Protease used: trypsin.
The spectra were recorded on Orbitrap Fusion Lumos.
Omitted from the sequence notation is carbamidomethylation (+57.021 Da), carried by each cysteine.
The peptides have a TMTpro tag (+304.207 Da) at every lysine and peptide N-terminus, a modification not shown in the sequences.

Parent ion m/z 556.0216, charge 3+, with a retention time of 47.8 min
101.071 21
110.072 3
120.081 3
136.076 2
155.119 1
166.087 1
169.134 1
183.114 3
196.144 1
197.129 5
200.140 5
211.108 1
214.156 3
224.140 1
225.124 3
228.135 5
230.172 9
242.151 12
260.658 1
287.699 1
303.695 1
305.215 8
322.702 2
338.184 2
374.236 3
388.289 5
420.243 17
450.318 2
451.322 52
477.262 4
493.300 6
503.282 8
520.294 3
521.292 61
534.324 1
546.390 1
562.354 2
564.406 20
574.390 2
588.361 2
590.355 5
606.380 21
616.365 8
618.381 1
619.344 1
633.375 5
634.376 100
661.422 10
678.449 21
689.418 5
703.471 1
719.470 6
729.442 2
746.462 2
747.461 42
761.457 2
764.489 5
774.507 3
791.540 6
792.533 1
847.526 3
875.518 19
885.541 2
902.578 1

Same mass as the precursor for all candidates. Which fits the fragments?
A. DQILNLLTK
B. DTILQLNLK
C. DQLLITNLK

B, i.e. DTILQLNLK.

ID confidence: 0.99
Interpreted peaks:
101.07,imm. Q
200.14,internal LN-CO
214.16,internal LQ-CO
228.14,internal LN
242.15,internal LQ
305.22,cleaved tag
420.24,b1
451.32,y1
493.30,a2
503.28,b2-H2O
521.29,b2
564.41,y2
606.38,a3
616.37,b3-H2O
634.38,b3
661.42,y3-NH3
678.45,y3
719.47,a4
747.46,b4
774.51,y4-NH3
791.54,y4
847.53,a5
875.52,b5